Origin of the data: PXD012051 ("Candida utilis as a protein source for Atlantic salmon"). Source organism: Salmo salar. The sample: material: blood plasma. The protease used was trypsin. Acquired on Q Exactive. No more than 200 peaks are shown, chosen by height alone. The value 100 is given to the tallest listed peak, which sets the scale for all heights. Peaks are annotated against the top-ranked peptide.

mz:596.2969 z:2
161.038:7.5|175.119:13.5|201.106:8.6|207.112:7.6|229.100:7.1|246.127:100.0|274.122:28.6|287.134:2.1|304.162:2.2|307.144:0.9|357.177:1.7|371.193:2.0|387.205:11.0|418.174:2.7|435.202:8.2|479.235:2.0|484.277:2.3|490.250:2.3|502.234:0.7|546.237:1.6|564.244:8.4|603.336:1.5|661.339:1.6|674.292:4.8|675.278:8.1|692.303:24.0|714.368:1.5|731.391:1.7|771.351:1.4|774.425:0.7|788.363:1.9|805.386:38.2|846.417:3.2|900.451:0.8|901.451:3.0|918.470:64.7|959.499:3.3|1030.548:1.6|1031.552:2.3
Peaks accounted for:
246.127  a2
918.470  y7
805.386  y6
274.122  b2
692.303  y5
175.119  y1
387.205  b3
564.244  y4
435.202  y3
675.278  y5-NH3
674.292  y5-H2O
901.451  y7-NH3
418.174  y3-NH3
484.277  internal LLQE
1031.552  y8
304.162  y2
287.134  y2-NH3
371.193  internal LQE
788.363  y6-NH3
546.237  y4-H2O
900.451  y7-H2O
502.234  internal LQEM
Suggested sequence: C[+57.0215]ILLQEMER
P(correct): 99%
Formula: C49H86N14O16S2
Intensity explained: 86%
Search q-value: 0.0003
Taxon: Salmo salar
Order not fixed by the main ion series: none